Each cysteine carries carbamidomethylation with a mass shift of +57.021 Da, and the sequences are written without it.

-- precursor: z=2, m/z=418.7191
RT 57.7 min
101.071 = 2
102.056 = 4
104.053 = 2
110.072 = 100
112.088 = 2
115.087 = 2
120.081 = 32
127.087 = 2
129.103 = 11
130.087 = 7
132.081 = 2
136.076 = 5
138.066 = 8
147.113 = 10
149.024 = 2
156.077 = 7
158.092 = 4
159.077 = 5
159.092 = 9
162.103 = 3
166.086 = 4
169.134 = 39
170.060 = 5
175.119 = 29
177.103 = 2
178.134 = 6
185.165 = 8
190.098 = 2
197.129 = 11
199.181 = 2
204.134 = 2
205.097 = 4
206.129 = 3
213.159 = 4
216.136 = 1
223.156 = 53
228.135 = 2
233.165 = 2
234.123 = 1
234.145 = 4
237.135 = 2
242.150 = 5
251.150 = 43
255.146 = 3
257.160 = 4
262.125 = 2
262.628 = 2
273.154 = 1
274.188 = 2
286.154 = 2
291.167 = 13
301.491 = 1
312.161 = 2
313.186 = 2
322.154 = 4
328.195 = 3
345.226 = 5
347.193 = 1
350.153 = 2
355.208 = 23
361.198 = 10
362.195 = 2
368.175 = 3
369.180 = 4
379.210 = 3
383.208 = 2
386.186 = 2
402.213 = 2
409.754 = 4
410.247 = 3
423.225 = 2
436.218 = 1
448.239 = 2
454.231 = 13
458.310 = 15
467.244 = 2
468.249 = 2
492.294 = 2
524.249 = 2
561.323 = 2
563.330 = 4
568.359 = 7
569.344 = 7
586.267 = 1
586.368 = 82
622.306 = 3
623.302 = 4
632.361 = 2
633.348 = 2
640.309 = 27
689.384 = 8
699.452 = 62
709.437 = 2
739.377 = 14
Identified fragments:
  147.113 y1 +K
  234.145 y2 +S
  291.167 y3 +G
  454.231 y4 +Y
  640.309 y5 +W
  739.377 y6 +V
  197.129 b2 +PV
  383.208 b3 +W
  129.103 y1-H2O
  130.087 y1-NH3
  216.136 y2-H2O
  273.154 y3-H2O
  436.218 y4-H2O
  169.134 a2
  136.076 Imm-Y
  159.092 Imm-W
Leading candidate: PVWYGSK - 0.99
Theoretical neutral mass: 835.4228 Da | Mass error: +1.0 ppm | Cleavages seen: 6 of 6 | Neutral mass: 835.424 Da | Order not fixed by the main ion series: none

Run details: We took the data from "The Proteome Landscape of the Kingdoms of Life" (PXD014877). Experimental condition: organism: Gallus gallus; fraction: high-pH fraction 7. Peptides were produced with trypsin as the protease. The instrument was Q Exactive, and the fragmentation method was HCD.